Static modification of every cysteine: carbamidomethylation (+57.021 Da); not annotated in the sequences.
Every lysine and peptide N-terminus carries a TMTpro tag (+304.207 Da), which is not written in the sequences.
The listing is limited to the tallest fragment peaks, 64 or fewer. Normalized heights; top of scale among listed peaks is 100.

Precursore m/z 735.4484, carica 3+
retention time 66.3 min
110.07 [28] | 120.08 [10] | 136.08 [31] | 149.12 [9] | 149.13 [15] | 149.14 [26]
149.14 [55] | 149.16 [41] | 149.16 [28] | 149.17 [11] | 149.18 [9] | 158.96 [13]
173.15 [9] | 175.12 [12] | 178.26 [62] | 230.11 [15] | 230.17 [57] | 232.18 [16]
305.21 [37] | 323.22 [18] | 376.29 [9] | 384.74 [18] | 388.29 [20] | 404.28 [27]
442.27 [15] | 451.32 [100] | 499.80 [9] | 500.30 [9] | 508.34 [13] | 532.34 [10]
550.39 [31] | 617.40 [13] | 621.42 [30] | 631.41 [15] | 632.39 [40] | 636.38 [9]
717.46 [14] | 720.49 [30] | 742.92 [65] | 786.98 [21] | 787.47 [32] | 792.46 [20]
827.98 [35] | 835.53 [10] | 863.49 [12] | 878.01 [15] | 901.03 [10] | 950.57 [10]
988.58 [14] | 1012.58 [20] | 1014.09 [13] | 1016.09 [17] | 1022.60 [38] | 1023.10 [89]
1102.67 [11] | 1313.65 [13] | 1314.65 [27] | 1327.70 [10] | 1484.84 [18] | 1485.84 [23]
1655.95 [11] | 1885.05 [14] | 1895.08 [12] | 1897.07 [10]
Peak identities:
451.32 → y1 +K
550.39 → y2 +V
621.42 → y3 +A
720.49 → y4 +V
835.53 → y5 +D
786.98 → y13(2+)
901.03 → y15(2+) +LD
404.28 → b1 +V
632.39 → b3 +LD
1484.84 → b12
742.92 → b12(2+)
792.46 → b13(2+) +V
827.98 → b14(2+) +A
499.80 → b7-17(2+)
376.29 → a1
1102.67 → precursor(2+)
305.21 → tag ion
500.30 → b7-17(2+) iso1
787.47 → y13(2+) iso1
1485.84 → b12 iso1
Best match: VLDAVRGSPAVDVAVK
Assignment confidence: almost certain
Next best: none
Mods: only the fixed ones
Molecular formula: C86[13C]14H172N22[15N]4O28
Calculated monoisotopic mass: 2203.3185 Da
Error: +2.2 ppm
Matched intensity: 38%
Taxon: Mus musculus
Observed mass: 2203.323 Da
Order not fixed by the main ion series: L2-D3, A4-V11

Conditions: Sample source (organism): Mus musculus. Sample details: material: heart. The enzyme used for digestion was trypsin. The fragmentation method was HCD, and the measurements were made on Orbitrap Fusion Lumos.